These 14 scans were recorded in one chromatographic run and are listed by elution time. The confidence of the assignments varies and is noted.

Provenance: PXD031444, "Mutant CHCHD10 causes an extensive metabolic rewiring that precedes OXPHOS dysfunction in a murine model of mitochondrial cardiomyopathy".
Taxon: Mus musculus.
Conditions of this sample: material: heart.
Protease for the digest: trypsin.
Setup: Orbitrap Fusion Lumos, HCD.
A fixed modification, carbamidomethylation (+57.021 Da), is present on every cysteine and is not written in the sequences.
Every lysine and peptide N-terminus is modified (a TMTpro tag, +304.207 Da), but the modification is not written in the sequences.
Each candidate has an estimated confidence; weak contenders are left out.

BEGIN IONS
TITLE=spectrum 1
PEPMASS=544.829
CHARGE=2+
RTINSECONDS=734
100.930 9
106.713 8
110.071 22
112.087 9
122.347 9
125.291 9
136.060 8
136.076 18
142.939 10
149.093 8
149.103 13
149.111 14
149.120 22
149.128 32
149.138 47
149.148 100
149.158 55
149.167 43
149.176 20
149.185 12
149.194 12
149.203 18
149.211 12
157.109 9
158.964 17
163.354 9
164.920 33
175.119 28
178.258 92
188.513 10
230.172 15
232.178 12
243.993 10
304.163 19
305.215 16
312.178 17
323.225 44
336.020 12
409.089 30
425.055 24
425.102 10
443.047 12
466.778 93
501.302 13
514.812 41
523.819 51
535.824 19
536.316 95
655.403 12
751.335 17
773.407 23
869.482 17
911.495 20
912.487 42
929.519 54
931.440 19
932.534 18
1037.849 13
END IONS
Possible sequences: unidentified

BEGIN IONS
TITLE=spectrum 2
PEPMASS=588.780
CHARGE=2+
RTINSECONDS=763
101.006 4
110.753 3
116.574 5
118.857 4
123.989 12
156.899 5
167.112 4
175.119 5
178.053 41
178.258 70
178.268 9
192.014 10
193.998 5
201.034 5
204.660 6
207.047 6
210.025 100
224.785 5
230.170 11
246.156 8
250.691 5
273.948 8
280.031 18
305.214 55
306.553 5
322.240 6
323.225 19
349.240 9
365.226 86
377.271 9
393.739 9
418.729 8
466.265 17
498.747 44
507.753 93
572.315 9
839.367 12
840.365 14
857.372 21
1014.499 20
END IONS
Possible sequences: none found

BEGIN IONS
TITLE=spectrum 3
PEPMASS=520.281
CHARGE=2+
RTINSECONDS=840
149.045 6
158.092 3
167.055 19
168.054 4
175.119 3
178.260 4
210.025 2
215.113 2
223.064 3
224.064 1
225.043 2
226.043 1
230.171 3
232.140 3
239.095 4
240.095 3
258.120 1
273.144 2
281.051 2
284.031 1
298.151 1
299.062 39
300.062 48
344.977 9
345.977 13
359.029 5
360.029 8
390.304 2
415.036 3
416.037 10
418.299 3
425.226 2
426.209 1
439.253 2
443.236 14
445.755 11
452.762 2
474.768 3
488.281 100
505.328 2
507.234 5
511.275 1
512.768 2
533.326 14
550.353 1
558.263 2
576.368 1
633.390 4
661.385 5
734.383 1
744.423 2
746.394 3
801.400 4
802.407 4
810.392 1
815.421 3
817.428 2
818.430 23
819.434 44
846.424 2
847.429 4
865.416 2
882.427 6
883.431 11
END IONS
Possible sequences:
  LDM(+15.99)GAGR	50%
Labelled peaks:
488.281	precursor-CH4SO^2
443.236	y5-CH4SO
533.326	b2
507.234	y5
847.429	b6-H2O
175.119	y1
232.140	y2
418.299	b1
158.092	y1-NH3
390.304	a1
505.328	a2
215.113	y2-NH3
558.263	y6-CH4SO
744.423	b5-CH4SO
511.275	precursor-H2O^2

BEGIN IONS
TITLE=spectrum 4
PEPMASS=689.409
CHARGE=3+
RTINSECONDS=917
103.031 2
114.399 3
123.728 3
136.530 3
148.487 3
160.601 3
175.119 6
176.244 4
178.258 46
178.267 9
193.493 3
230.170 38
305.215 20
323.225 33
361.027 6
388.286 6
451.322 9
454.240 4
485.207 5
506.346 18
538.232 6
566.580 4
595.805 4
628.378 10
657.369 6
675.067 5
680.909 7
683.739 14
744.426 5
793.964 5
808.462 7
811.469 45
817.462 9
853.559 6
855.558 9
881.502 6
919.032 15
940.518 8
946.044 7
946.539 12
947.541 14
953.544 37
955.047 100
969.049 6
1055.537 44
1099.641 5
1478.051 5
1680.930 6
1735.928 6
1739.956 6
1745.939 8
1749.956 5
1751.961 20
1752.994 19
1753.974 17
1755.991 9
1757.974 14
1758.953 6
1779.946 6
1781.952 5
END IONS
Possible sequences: unidentified

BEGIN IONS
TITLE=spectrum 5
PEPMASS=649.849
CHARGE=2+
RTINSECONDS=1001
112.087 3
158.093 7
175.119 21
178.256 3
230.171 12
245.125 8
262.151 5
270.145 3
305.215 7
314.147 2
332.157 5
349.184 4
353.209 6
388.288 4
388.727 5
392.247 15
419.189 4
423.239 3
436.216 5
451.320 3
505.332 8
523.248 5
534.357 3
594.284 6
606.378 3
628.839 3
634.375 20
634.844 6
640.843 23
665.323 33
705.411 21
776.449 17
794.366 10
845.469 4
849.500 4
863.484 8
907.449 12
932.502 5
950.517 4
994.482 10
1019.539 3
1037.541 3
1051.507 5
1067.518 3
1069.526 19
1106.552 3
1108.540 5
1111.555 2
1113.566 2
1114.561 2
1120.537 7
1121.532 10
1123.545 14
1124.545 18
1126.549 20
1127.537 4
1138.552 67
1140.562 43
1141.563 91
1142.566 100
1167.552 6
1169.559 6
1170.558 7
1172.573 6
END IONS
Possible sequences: no peptide assigned

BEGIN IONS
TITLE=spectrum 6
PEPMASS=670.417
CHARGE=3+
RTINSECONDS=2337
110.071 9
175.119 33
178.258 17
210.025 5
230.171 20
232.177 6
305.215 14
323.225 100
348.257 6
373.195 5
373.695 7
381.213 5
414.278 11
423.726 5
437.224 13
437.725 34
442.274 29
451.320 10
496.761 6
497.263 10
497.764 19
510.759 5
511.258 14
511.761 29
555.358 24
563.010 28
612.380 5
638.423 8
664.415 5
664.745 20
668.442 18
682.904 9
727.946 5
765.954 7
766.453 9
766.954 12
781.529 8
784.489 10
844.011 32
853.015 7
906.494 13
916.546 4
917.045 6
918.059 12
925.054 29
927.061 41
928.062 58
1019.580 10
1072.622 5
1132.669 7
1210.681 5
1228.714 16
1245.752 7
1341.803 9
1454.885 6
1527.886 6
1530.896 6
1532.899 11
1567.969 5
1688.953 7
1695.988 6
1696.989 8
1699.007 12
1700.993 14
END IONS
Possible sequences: no reliable match

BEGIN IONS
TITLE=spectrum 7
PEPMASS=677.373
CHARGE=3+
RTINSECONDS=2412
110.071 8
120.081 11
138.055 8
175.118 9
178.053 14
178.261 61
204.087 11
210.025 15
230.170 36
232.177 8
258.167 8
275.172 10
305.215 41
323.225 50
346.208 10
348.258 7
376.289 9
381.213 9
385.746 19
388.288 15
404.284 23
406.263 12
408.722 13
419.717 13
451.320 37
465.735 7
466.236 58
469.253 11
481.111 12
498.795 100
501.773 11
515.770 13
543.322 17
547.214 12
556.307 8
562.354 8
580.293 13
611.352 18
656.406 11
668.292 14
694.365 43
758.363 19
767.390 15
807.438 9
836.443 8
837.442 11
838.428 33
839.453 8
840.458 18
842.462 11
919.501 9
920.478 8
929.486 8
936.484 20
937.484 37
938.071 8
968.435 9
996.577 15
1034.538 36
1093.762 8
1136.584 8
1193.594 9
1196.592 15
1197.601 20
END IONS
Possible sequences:
  VGTIEDDPEYRK	70%
Labelled peaks:
498.795	y5^2
305.215	intact tag
451.320	y1
1034.538	b7
404.284	b1
385.746	y3^2
996.577	y5
919.501	b6
376.289	a1
556.307	y6^2
562.354	b3

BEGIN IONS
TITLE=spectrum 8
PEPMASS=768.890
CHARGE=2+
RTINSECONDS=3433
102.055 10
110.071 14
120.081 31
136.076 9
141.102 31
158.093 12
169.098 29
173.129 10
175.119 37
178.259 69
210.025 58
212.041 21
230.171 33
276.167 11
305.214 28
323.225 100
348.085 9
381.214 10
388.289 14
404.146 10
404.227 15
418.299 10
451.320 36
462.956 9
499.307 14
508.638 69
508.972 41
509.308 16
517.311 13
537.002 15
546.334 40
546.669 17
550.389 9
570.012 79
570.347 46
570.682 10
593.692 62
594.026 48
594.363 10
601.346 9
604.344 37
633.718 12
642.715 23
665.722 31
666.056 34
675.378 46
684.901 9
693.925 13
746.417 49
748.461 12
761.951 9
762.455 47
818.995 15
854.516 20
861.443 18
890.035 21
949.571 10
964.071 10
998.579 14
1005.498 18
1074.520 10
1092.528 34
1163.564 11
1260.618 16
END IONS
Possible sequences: none found

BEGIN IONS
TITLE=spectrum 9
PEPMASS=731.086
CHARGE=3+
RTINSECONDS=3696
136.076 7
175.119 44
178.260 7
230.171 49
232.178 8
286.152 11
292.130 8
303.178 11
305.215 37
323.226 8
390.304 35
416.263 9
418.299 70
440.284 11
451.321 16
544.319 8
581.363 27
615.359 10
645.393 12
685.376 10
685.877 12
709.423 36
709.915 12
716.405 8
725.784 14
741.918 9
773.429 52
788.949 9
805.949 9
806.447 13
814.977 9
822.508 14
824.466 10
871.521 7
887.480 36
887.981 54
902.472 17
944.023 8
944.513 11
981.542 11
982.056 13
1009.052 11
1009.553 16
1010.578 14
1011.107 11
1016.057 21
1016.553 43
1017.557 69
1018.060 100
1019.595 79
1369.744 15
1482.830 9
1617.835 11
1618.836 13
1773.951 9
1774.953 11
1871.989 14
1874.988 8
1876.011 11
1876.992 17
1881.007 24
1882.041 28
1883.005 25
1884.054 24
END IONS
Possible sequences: none found

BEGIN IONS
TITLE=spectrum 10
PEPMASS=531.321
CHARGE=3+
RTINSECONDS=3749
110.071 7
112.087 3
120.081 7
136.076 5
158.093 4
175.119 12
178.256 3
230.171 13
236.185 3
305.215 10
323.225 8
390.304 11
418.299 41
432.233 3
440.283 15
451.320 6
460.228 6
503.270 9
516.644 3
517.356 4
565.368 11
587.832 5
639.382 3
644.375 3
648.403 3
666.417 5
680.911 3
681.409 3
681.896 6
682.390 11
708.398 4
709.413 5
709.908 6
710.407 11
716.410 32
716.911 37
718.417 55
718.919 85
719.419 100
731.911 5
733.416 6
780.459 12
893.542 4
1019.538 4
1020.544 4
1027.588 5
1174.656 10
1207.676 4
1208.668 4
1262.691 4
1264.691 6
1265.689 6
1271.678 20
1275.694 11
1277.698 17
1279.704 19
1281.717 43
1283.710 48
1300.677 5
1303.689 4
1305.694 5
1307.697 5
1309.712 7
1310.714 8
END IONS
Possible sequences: unknown

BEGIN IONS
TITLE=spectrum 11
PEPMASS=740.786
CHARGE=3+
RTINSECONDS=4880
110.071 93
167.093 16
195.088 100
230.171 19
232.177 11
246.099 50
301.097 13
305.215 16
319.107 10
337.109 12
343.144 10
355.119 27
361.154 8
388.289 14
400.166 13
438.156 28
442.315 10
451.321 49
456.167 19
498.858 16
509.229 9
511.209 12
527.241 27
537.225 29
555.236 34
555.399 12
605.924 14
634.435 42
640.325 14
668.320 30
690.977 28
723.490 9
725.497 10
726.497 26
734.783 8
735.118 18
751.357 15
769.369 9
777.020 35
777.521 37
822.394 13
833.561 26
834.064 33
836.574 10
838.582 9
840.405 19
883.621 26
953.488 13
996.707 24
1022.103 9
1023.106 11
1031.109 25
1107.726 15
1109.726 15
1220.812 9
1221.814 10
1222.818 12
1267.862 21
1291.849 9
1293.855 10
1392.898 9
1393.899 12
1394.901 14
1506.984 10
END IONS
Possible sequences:
  M(+15.99)SETLQLIKTK	30%
Labelled peaks:
451.321	y1
777.521	y8^2+i
777.020	y8^2
668.320	b3
726.497	y7^2
735.118	precursor-NH3^3
305.215	intact tag
751.357	b4-H2O
605.924	y5^2
640.325	a3
769.369	b4
734.783	precursor-H2O^3

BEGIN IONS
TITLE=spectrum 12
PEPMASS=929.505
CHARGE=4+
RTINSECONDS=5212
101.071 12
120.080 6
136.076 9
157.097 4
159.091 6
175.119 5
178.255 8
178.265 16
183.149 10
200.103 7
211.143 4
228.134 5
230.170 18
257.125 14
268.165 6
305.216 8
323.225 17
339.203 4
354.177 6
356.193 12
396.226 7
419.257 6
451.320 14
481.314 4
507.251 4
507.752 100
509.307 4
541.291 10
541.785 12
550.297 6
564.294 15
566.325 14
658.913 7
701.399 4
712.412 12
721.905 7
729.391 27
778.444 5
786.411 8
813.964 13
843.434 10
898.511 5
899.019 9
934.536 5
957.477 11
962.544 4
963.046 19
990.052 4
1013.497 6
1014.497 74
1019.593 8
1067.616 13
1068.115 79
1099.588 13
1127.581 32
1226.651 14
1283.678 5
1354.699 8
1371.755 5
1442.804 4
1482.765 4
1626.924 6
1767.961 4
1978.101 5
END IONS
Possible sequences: no confident match

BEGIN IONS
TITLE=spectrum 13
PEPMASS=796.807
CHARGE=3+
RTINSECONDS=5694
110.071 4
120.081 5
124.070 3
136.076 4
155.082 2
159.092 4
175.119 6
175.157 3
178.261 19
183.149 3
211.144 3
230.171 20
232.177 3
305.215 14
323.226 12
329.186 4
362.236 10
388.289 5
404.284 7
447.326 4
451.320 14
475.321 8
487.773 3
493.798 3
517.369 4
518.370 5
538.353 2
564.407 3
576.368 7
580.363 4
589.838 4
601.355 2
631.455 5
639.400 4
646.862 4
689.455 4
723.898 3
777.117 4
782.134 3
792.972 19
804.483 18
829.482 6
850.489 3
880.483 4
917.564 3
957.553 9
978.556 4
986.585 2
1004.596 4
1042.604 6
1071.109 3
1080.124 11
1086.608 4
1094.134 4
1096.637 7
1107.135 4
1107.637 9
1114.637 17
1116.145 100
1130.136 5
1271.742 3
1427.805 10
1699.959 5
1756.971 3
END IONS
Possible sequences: unidentified

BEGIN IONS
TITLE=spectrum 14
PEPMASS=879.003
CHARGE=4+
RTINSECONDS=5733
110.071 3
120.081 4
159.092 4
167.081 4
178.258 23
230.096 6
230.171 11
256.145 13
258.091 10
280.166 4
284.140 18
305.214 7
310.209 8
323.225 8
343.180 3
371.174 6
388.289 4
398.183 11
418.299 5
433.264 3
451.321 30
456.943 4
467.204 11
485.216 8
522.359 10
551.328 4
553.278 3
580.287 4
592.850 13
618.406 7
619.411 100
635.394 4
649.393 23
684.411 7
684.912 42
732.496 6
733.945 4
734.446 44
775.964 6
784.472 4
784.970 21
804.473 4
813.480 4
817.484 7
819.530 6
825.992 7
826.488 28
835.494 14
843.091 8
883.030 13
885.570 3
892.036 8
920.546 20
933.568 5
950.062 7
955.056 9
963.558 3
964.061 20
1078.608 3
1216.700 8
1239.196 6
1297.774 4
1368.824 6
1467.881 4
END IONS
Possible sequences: no confident match